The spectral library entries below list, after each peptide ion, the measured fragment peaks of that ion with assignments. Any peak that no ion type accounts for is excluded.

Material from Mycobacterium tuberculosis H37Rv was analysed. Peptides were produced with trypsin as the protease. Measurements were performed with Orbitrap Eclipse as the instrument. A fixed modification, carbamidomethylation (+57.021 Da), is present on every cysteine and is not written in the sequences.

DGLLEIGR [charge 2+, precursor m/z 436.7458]
145.060 5% [a2+]
158.092 9% [y1-NH3+]
173.055 7% [b2+]
175.118 15% [y1+]
199.180 6% [internal LL-CO]
215.113 9% [y2-NH3+]
215.138 7% [internal LE-CO]
227.176 2% [internal LL]
232.140 11% [y2+]
243.133 12% [internal LE]
258.145 7% [a3+]
286.140 17% [b3+]
328.197 7% [y3-NH3+]
345.225 46% [y3+]
356.217 3% [internal LLE]
456.255 12% [y4-H2O+]
457.245 3% [y4-NH3+]
474.267 75% [y4+]
587.352 100% [y5+]
700.433 9% [y6+]
Confidence: 99%

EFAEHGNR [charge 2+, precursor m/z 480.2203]
110.071 25% [immonium H]
120.081 31% [immonium F]
175.120 35% [y1+]
242.125 67% [y4++]
249.124 79% [a2+]
259.108 17% [b2-H2O+]
277.119 16% [b2+]
297.641 25% [y5-H2O++]
342.166 33% [y6++]
346.185 67% [y3+]
415.700 36% [y7++]
471.216 52% [precursor-H2O++]
483.243 100% [y4+]
612.287 40% [y5+]
683.323 98% [y6+]
Confidence: 99%

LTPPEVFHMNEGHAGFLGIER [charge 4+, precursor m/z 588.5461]
110.071 37% [immonium H]
120.081 34% [immonium F]
175.119 40% [y1+]
187.144 56% [a2+]
215.140 54% [b2+]
227.103 22% [internal PE]
326.170 20% [internal PEV]
474.269 80% [y4+]
500.274 22% [y9++]
535.014 63% [y19++++]
535.265 68% [y19++++ iso1]
560.279 21% [y20++++]
680.664 97% [y18+++]
713.017 100% [y19+++]
715.846 31% [y13++]
716.351 31% [y13++ iso1]
734.414 22% [y6+]
775.855 29% [y14-NH3++]
784.379 40% [y14++]
791.442 100% [y7+]
857.912 22% [y15++]
858.413 30% [y15++ iso1]
862.478 86% [y8+]
1020.493 25% [y18++]
1020.996 38% [y18++ iso1]
Confidence: 99%